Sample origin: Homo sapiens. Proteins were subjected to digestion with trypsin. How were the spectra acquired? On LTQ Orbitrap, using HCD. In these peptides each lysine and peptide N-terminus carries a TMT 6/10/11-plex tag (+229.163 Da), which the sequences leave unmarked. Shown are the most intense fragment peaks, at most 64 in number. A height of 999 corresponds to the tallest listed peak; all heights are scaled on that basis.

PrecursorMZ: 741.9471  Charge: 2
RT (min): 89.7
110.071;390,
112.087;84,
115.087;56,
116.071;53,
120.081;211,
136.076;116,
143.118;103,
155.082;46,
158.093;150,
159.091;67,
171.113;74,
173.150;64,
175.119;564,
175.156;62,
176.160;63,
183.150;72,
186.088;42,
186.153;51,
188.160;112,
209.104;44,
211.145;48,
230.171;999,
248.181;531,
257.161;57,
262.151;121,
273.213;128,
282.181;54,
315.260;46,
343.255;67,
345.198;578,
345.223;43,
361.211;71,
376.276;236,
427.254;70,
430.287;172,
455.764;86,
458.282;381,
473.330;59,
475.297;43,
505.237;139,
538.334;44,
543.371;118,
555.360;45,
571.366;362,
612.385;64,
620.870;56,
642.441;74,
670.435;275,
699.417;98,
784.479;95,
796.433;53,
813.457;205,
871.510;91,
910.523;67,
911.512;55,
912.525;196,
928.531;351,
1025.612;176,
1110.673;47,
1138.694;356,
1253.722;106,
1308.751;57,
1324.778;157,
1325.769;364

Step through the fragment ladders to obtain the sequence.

The precursor has m/z 741.9471 and charge 2+, which gives a neutral mass of 1481.880 Da.

The y series is read from the C-terminus and starts from water plus a proton (19.018):
y1 175.119: +156.101 = R
y3 345.223: +170.104 = perhaps A + V, or G + L/I (order unknown)
y5 555.360: +210.137 = perhaps L/I + P (order unknown)
y6 612.385: +57.025 = G
y7 699.417: +87.032 = S
y8 813.457: +114.040 = N
y9 912.525: +99.068 = V
y10 1025.612: +113.087 = L/I
y11 1138.694: +113.082 = L/I
Last y -> MH+ (whole peptide): 344.19 = D with the terminal +229.16

The b series goes from the N-terminus, and its starting value is a proton (1.007):
b1 345.198: +344.191 = D with the terminal +229.16
b2 458.282: +113.084 = L/I
b3 571.366: +113.084 = L/I
b4 670.435: +99.069 = V
b5 784.479: +114.044 = N
b6 871.510: +87.031 = S
b7 928.531: +57.021 = G

Partial sequence: DLLVNSG<210.137><170.104>R. I and L are not distinguished.

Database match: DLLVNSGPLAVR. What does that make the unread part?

PL accounts for the 210.137 gap (calc. 210.137).
AV accounts for the 170.104 gap (calc. 170.106).
Its calculated mass is 1481.877 Da, and the precursor gives 1481.880.

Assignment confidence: high
Annotated peaks: 175.119 is y1 | 345.223 is y3 | 555.360 is y5 | 612.385 is y6 | 699.417 is y7 | 813.457 is y8 | 912.525 is y9 | 1025.612 is y10 | 1138.694 is y11 | 345.198 is b1 | 458.282 is b2 | 571.366 is b3 | 670.435 is b4 | 784.479 is b5 | 871.510 is b6 | 928.531 is b7 | 158.093 is y1-NH3 | 257.161 is y2-NH3 | 538.334 is y5-NH3 | 796.433 is y8-NH3 | 910.523 is b7-H2O | 911.512 is b7-NH3 | 430.287 is a2 | 543.371 is a3 | 642.441 is a4 | 143.118 is internal AV-CO | 155.082 is internal GP | 171.113 is internal AV | 183.150 is internal PL-CO | 211.145 is internal PL | 282.181 is internal PLA | 112.087 is R-NH3 immonium | 230.171 is intact tag